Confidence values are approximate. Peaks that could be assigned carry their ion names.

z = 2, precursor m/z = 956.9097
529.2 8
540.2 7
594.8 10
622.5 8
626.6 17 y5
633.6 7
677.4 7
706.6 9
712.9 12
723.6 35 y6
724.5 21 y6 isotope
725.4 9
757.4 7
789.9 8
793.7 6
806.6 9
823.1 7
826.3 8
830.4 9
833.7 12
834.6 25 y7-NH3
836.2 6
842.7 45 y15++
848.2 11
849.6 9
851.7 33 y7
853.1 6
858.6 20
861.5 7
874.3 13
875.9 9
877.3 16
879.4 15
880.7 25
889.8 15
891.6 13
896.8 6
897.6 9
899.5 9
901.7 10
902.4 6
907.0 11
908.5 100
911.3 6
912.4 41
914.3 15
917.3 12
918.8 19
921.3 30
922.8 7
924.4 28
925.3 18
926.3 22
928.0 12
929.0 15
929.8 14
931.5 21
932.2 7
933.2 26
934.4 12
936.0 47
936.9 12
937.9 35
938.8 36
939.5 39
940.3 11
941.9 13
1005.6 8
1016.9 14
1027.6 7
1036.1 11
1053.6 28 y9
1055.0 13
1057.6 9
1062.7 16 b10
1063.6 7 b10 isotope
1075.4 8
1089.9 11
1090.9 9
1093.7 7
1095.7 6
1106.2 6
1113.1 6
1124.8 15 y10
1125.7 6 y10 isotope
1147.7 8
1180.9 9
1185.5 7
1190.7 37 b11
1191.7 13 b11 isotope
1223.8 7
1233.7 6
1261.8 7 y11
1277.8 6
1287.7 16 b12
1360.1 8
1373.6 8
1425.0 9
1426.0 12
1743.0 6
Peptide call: NDSGDYHASDQPPPQER (99%)
Mass error: +3.4 ppm | Backbone bonds with an ion: 7 of 16 | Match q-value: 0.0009

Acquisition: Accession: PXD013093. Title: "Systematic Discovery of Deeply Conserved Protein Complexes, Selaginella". Sample origin: Selaginella moellendorffii. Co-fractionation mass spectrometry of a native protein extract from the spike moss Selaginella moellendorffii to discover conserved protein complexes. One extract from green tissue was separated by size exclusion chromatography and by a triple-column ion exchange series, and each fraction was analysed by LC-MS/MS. Native extract in Tris/NaCl/NP40 buffer; SEC or triple-column ion exchange (PolyWax, PolyWax, PolyCAT) HPLC fractionation; SP3 or ultrafiltration buffer exchange, reduction/alkylation, trypsin digest, C18 desalting; 75 min data-dependent LC-MS/MS on Orbitrap Fusion/Lumos. Sample details: run type: fraction series; material: green tissue; extract: native protein extract, size exclusion chromatography; fraction: SEC fraction 12. Enzyme: trypsin. MS/MS acquired on Orbitrap Fusion Lumos. The fragment scans are low resolution (about ±0.5 m/z).